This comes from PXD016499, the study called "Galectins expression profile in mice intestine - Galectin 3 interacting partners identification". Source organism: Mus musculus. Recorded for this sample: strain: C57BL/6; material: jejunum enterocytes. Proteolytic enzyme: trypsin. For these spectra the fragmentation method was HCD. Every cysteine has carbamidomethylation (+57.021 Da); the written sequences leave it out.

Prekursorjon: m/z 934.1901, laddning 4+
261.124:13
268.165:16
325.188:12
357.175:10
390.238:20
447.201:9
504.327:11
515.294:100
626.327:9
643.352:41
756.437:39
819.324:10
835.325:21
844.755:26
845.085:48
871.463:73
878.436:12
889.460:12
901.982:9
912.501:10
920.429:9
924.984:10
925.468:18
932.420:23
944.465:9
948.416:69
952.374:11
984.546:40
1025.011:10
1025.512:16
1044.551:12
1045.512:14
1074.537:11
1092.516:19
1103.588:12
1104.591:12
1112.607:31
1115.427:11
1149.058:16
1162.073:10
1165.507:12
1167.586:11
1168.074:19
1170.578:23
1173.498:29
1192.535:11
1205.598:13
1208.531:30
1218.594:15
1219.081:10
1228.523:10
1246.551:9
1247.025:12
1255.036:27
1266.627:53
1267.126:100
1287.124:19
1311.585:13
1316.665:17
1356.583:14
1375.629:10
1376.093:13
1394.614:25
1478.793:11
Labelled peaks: none made
Top hit: no confident match